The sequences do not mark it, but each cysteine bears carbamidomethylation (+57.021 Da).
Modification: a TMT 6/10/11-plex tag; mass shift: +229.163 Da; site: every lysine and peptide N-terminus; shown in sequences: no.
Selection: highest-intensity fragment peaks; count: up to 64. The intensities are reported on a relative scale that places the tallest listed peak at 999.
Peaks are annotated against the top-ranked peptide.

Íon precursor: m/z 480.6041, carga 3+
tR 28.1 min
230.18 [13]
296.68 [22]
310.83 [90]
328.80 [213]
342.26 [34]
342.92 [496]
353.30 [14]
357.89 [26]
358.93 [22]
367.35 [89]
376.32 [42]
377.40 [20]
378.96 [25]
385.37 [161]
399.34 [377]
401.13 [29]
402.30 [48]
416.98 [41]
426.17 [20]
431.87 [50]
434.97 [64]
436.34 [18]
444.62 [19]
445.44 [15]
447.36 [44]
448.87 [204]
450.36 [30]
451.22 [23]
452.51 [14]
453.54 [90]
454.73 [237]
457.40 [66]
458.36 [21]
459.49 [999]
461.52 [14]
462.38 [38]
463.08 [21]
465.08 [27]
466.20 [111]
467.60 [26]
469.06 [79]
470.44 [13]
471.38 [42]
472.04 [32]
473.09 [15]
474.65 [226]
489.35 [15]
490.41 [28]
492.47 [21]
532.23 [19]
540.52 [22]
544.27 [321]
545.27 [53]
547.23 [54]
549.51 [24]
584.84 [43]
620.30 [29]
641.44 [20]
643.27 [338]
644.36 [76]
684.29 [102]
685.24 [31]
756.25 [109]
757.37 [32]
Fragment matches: 544.27 = y5, 643.27 = y6, 756.25 = y7, 447.36 = y8^2, 547.23 = b3, 684.29 = b4, 399.34 = b5^2, 448.87 = b6^2, 342.92 = y3 or b4^2, 474.65 = precursor-H2O^3, 545.27 = y5 iso1, 644.36 = y6 iso1, 685.24 = b4 iso1, 757.37 = y7 iso1
Suggested sequence: M(ox)LGHLVSNAPR
Estimated confidence: 99%
Lower-ranked matches: none in contention
Modifications: oxidation on M1
Share of listed intensity explained: 44%
From protein: Serine/threonine-protein kinase mTOR (MTOR, P42345)
Position in protein: 756-766
Organism: Homo sapiens
Order taken from the database: M1-G3, S7-R11

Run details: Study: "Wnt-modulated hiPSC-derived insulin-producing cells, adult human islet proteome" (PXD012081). Source organism: Homo sapiens. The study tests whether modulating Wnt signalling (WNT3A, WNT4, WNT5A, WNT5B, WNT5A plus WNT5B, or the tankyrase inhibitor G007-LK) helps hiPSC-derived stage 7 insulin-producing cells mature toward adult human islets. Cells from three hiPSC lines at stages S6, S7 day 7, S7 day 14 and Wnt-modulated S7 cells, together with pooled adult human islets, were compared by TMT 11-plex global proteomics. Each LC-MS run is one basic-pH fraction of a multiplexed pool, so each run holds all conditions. Sample conditions: run type: fraction series; material: hiPSC-derived pancreatic endocrine cells and adult pancreatic islets (mixed in TMT pool); extract: basic pH reversed-phase peptide fraction. The protease used was trypsin. Spectra were recorded on Orbitrap Fusion using CID fragmentation. Fragment m/z values are accurate only to about 0.5.